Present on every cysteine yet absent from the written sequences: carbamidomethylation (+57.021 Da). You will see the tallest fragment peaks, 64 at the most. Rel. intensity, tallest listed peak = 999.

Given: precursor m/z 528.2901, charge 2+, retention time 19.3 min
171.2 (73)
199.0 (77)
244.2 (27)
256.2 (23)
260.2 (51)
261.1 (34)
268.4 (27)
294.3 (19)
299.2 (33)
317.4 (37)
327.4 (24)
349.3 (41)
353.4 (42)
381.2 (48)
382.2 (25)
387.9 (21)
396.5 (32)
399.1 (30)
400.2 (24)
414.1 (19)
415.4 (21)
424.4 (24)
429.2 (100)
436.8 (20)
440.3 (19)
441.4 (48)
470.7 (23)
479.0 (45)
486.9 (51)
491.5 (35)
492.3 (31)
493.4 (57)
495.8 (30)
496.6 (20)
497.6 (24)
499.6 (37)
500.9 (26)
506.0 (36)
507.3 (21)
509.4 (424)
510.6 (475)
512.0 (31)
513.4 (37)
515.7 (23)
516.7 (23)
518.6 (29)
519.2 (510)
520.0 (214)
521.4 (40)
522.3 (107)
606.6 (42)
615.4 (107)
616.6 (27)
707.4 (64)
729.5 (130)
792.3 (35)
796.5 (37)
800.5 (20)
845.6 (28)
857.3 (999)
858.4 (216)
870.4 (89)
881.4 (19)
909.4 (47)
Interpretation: VVGANPEEIK
ID confidence: 99%
Bonds covered: 6 of 9 | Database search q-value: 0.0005 | Measured neutral mass: 1054.566 Da | Residues the ladder does not order: P6-E8
Ion assignments:
171.2 (73) (a2)
199.0 (77) (b2)
244.2 (27) (unknown)
256.2 (23) (b3)
260.2 (51) (y2)
261.1 (34) (unknown)
268.4 (27) (unknown)
294.3 (19) (unknown)
299.2 (33) (unknown)
317.4 (37) (unknown)
327.4 (24) (b4)
349.3 (41) (unknown)
353.4 (42) (unknown)
381.2 (48) (unknown)
382.2 (25) (unknown)
387.9 (21) (unknown)
396.5 (32) (unknown)
399.1 (30) (unknown)
400.2 (24) (unknown)
414.1 (19) (unknown)
415.4 (21) (unknown)
424.4 (24) (unknown)
429.2 (100) (y8++)
436.8 (20) (unknown)
440.3 (19) (unknown)
441.4 (48) (b5)
470.7 (23) (unknown)
479.0 (45) (unknown)
486.9 (51) (unknown)
491.5 (35) (unknown)
492.3 (31) (unknown)
493.4 (57) (unknown)
495.8 (30) (unknown)
496.6 (20) (unknown)
497.6 (24) (unknown)
499.6 (37) (unknown)
500.9 (26) (unknown)
506.0 (36) (unknown)
507.3 (21) (unknown)
509.4 (424) (unknown)
510.6 (475) (unknown)
512.0 (31) (unknown)
513.4 (37) (unknown)
515.7 (23) (unknown)
516.7 (23) (unknown)
518.6 (29) (unknown)
519.2 (510) (parent-H2O++)
520.0 (214) (unknown)
521.4 (40) (unknown)
522.3 (107) (unknown)
606.6 (42) (unknown)
615.4 (107) (y5)
616.6 (27) (y5 isotope)
707.4 (64) (unknown)
729.5 (130) (y6)
792.3 (35) (unknown)
796.5 (37) (b8)
800.5 (20) (unknown)
845.6 (28) (unknown)
857.3 (999) (y8)
858.4 (216) (y8 isotope)
870.4 (89) (unknown)
881.4 (19) (unknown)
909.4 (47) (b9)

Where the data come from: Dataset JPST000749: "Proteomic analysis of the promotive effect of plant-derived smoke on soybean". The proteins were cleaved with trypsin. Instrument for these spectra: LTQ Orbitrap. Fragment m/z values are accurate only to about 0.5.